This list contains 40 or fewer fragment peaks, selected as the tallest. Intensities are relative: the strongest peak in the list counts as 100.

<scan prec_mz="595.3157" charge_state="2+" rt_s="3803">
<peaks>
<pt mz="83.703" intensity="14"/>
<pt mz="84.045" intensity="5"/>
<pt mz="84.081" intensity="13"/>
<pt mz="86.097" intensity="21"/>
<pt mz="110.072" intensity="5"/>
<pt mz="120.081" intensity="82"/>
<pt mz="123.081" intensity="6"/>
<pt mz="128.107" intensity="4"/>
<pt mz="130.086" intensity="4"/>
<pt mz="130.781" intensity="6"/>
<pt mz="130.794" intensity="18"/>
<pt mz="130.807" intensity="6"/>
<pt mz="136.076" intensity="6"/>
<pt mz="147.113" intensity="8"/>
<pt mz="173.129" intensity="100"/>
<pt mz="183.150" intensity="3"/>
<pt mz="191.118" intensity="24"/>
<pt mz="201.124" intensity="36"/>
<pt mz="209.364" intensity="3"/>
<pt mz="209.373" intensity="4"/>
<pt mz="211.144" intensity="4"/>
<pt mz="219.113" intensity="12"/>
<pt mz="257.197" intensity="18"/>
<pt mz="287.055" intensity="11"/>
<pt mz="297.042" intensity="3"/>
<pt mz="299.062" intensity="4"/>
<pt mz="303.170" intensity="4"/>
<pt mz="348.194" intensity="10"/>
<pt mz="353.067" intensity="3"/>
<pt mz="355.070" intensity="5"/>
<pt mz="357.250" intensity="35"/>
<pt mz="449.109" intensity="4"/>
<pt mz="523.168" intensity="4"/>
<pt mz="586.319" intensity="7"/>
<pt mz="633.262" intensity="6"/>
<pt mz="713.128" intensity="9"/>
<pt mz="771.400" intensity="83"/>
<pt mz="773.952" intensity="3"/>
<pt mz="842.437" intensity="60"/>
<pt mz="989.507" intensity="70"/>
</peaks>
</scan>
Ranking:
1) SIFAGQNDPLK: 99%
Modifications: none; Chemical formula: C53H84N14O17; Matched intensity: 80%; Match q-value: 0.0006; From protein: Microtubule-associated protein 4 (MAP4, P27816); Location: 163-173; Species: Homo sapiens
Peaks accounted for: imm Q-NH3 (84.045); imm K-NH3 (84.081); imm L/I (86.097); imm F (120.081); y1-NH3 (130.086); y1 (147.113); a2 (173.129); int PL-CO (183.150); int FA-CO (191.118); b2 (201.124); int PL (211.144); int FA (219.113); b3 (348.194); y3 (357.250); y5 (586.319); y7 (771.400); y8 (842.437); y9 (989.507)

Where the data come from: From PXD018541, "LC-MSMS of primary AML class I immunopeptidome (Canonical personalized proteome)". Sample: Homo sapiens. Recorded for this sample: material: leukemic blasts; clinical group: acute myeloid leukemia; extract: MHC class I peptides. Keep in mind that nobody digested this sample with a protease before measuring it. Analysis was carried out on Q Exactive HF.